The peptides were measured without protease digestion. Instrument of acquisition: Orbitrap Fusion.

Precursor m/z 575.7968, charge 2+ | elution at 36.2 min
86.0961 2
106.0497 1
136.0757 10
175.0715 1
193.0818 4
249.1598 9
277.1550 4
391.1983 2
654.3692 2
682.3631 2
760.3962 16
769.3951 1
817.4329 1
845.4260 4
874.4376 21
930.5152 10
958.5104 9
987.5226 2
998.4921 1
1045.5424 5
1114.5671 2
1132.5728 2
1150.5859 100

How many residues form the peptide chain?
Number of residues: 11.

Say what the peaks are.
| m/z | ion |
|---|---|
| 106.0497 | y1 +S |
| 193.0818 | y2 +S |
| 760.3962 | y8 |
| 874.4376 | y9 +N |
| 987.5226 | y10 +L |
| 277.1550 | b2 +YL |
| 391.1983 | b3 +N |
| 845.4260 | b8 |
| 958.5104 | b9 +I |
| 1045.5424 | b10 +S |
| 175.0715 | y2-18 |
| 249.1598 | a2 |
| 817.4329 | a8 |
| 930.5152 | a9 |
| 1150.5859 | precursor |
| 86.0961 | Imm-L/I |
| 136.0757 | Imm-Y |

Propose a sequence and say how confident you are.
YLNPRSGGISS (99%)

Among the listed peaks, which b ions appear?
b2, b3, b8, b9 and b10.

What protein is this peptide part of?
Cyclin-T1 (CCNT1, O60563), residues 690 to 700.

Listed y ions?
y1, y2, y8, y9 and y10.

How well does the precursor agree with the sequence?
Theory gives m/z 575.7962; the error is then +1.1 ppm.